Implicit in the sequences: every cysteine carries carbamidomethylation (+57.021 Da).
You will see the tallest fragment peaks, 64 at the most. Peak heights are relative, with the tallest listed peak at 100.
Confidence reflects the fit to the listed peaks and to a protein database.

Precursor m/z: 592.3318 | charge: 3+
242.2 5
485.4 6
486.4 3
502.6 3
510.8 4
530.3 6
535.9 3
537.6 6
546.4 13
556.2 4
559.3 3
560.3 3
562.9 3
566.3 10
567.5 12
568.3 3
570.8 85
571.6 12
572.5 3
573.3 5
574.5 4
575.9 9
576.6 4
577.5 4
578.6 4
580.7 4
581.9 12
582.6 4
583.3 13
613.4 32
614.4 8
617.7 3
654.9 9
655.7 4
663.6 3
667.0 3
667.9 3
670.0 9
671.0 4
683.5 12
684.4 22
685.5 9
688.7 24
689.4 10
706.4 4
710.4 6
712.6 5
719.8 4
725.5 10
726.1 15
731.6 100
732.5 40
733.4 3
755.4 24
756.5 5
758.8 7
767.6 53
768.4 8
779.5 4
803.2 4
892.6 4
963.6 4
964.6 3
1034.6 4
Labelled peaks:
y5	485.4
y7 +GA	613.4
y8 +A	684.4
y9 +A	755.4
y13^2	562.9
y16^2 +PSG	683.5
y18^2 +PA	767.6
b2 +LK	242.2
b10	892.6
b11^2 +Q	510.8
b12^2 +A	546.4
b13^2 +A	581.9
b18^2	779.5
a6	566.3
y5 isotope	486.4
y7 isotope	614.4
y8 isotope	685.5
y9 isotope	756.5
Best hit: LKPAPSGPSGQAAGAPAVAK
Confidence: 99%
Formula: C78H131N23O24
Precursor mass error: -0.1 ppm
Share of listed intensity explained: 32%
Bond coverage: 9 of 19
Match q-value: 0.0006
Taxon: Chlamydomonas reinhardtii
Precursor neutral mass: 1773.974 Da
Stretches of unproven order: L1-K2, P3-A4, P5-G7, P8-G10, G14-A15, P16-V18, A19-K20

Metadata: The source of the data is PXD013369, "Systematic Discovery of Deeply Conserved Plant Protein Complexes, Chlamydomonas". This sample is of Chlamydomonas reinhardtii origin. Recorded for this sample: run type: fraction series; strain: UTEX 2337 (cell wall-less); material: whole cells; extract: nuclear extract (CelLytic PN kit); method: size exclusion fractionation (BioSep-SEC-s4000), Orbitrap Fusion; fraction: 27. Digestion protease: trypsin. Fragment tolerance: 0.5 m/z.